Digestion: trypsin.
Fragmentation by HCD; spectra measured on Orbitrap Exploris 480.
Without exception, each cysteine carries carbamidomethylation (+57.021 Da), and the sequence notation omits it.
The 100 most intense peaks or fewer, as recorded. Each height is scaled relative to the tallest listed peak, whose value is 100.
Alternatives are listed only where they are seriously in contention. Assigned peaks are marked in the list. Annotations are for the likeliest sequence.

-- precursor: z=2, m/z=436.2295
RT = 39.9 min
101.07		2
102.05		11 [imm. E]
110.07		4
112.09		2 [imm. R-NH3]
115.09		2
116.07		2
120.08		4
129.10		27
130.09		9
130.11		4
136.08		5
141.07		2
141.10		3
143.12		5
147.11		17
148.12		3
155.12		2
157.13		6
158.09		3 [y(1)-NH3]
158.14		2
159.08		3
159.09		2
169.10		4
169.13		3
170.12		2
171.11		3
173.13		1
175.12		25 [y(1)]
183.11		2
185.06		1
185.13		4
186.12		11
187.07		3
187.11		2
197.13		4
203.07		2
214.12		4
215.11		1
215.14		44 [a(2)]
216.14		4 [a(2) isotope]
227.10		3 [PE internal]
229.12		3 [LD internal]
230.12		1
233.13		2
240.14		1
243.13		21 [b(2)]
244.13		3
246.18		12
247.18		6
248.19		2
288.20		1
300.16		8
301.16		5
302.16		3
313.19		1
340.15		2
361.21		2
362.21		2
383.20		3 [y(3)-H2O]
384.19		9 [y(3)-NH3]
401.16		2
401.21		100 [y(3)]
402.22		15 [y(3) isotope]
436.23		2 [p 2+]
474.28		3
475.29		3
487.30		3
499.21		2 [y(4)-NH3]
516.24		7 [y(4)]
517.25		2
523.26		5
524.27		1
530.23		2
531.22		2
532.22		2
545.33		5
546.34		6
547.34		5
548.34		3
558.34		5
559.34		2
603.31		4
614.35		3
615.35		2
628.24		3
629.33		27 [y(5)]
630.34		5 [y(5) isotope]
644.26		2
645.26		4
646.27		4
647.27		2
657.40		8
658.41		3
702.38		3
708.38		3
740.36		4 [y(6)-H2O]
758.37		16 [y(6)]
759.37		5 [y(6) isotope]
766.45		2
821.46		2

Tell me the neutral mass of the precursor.
870.444 Da; that is (m/z − 1.00728) times 2.

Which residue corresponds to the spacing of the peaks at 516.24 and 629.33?
Peak-to-peak difference 113.09; matches leucine or isoleucine (L/I), residue mass 113.08.

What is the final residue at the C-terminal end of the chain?
Arginine, i.e. R.

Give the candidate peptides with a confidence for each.
- LELDPER	99%

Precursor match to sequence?
Calc. m/z 436.2296, error -0.3 ppm.